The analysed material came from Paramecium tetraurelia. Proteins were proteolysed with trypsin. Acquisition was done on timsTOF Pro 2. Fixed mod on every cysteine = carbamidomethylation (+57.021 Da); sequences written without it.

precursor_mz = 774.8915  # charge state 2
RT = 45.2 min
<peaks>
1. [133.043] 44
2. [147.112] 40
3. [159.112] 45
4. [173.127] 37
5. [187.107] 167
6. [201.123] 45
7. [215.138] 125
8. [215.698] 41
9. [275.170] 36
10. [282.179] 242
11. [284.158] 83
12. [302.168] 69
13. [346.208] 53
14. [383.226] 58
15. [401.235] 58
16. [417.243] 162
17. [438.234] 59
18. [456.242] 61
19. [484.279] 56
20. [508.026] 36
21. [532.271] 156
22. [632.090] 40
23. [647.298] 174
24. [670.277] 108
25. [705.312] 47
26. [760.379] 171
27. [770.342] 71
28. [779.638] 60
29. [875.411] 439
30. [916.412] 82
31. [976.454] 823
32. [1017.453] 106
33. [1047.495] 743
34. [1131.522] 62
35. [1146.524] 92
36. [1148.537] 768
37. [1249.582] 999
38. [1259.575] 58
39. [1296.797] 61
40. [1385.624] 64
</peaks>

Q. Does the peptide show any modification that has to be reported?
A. No.

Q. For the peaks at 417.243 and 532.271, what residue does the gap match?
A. The gap is 115.028, which matches aspartate (D), residue mass 115.027.

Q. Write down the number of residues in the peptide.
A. 15 residues.

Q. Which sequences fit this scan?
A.
- VSITTATDLDDAAQK 0.99

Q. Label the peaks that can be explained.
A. y12 1249.582, y9 976.454, y11 1148.537, y10 1047.495, y8 875.411, b3-H2O 282.179, y6 647.298, y7 760.379, b2 187.107, y4 417.243, y5 532.271, internal IT 215.138, internal SIT-H2O 284.158, internal SIT 302.168, b14-NH3 1385.624, y11-NH3 1131.522, b4 401.235, b4-H2O 383.226, b5-H2O 484.279, y3 346.208, a2 159.112, internal SI 201.123, y1 147.112, internal SI-CO 173.127, y2 275.170